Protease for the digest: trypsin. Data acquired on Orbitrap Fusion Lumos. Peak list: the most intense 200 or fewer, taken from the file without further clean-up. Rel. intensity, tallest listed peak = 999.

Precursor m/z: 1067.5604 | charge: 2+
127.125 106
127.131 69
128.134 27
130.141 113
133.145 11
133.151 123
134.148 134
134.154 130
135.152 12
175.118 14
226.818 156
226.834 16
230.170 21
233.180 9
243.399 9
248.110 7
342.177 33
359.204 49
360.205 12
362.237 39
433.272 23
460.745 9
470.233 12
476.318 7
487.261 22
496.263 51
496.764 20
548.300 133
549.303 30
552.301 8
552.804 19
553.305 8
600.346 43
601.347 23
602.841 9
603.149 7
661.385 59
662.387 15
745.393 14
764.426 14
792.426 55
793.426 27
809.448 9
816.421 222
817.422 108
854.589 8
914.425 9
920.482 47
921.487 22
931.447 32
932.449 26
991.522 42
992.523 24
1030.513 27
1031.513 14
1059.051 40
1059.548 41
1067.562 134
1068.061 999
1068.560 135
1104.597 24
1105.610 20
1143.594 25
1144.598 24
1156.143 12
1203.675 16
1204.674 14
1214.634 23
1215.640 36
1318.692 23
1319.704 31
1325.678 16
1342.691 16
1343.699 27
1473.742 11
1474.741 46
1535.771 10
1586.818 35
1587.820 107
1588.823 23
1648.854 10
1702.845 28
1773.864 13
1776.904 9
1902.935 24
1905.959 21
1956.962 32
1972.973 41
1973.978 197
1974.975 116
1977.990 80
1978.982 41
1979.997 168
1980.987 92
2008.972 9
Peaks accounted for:
- 175.118: y1 +R
- 359.204: y3 +PS
- 487.261: y4 +Q
- 600.346: y5 +L
- 816.421: y7 +SE
- 931.447: y8 +D
- 1030.513: y9 +V
- 1143.594: y10 +L
- 1214.634: y11 +A
- 1342.691: y12 +Q
- 1473.742: y13 +M
- 1586.818: y14 +L
- 362.237: b1 +[TMTpro]-G
- 433.272: b2 +A
- 548.300: b3 +D
- 661.385: b4 +L
- 792.426: b5 +M
- 920.482: b6 +Q
- 991.522: b7 +A
- 1104.597: b8 +L
- 1203.675: b9 +V
- 1318.692: b10 +D
- 342.177: y3-NH3
- 470.233: y4-NH3
- 914.425: y8-NH3
- 1325.678: y12-NH3
- 764.426: a5
- 1059.051: p-NH3²⁺
- 1067.562: p²⁺
- 127.125: reporter
- 127.131: reporter
- 128.134: reporter
- 130.141: reporter
- 133.145: reporter
- 133.151: reporter
- 134.148: reporter
- 134.154: reporter
- 135.152: reporter
- 360.205: y3 M+1
- 549.303: b3 M+1
- 601.347: y5 M+1
- 662.387: b4 M+1
- 793.426: b5 M+1
- 817.422: y7 M+1
- 921.487: b6 M+1
- 932.449: y8 M+1
- 992.523: b7 M+1
- 1031.513: y9 M+1
- 1059.548: p-NH3²⁺ M+1
- 1105.610: b8 M+1
- 1144.598: y10 M+1
- 1204.674: b9 M+1
- 1319.704: b10 M+1
Leading candidate: [TMTpro]-GADLMQALVDSELQPSR (prob. 0.99)
Molecular formula: C84[13C]7H153N23[15N]2O31S; Theoretical neutral mass: 2133.1061 Da; Mass error: +0.1 ppm; Bonds covered: 14 of 16; Residues whose order the peaks leave open: S11-E12, P15-S16